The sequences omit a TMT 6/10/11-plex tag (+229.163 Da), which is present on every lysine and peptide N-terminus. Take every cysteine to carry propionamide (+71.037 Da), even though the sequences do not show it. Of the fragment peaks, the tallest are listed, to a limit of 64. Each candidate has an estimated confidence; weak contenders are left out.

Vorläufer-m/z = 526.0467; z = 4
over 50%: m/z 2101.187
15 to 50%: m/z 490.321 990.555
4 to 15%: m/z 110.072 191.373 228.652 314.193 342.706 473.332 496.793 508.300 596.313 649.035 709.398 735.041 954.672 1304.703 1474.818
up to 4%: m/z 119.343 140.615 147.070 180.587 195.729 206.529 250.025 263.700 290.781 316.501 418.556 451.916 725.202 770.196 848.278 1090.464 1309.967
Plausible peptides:
  KGDECELLGHNK - 0.90
Elemental formula: C82[13C]12H156N21[15N]3O27S; Monoisotopic mass: 2100.1606 Da; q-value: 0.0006; Protein's organism: Mus musculus; Order not fixed by the main ion series: K1-E6, N11-K12
Labelled peaks:
  110.072 imm. H
  314.193 y3++
  342.706 y4++
  490.321 y2
  596.313 b6++
  709.398 b8++
  1304.703 b7
  1474.818 b9
  2101.187 precursor

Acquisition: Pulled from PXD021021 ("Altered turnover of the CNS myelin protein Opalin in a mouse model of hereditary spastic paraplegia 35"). The sample derives from Mus musculus. Sample details: material: brain myelin; mixed conditions: wild type and FA2H knockout at 6, 13 and 17 months. Protein cleavage by trypsin. Recorded on LTQ Orbitrap Velos. These are deconvoluted peaks, so an ion of higher charge, the precursor included, can appear at its 1+ m/z.